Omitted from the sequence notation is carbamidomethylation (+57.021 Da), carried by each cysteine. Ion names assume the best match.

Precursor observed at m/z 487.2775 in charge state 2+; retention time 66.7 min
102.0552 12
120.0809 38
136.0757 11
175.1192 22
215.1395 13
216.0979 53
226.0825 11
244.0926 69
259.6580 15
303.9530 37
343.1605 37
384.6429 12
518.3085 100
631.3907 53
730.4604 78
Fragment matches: 175.1192 y1 +R, 518.3085 y4 +PFV, 259.6580 y4++, 631.3907 y5 +I, 730.4604 y6 +V, 244.0926 b2 +NE, 343.1605 b3 +V, 226.0825 b2-H2O, 216.0979 a2, 102.0552 imm. E, 120.0809 imm. F
Peptide call: NEVIPFVR [99%]
PTMs: none | Elemental formula: C45H72N12O12 | Calculated mass: 972.5393 Da | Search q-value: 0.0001 | Source protein: Kinetochore-associated protein 1 (Kntc1, Q8C3Y4) | Species: Mus musculus | Neutral mass: 972.540 Da | Order not fixed by the main ion series: N1-E2, P5-V7

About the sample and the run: Species: Mus musculus. Sample conditions: strain: mHippoE-2; material: hippocampal cell line lysate; extract: RNA pulldown, streptavidin-agarose, biotin elution. The protease used was trypsin. Measured on Q Exactive HF.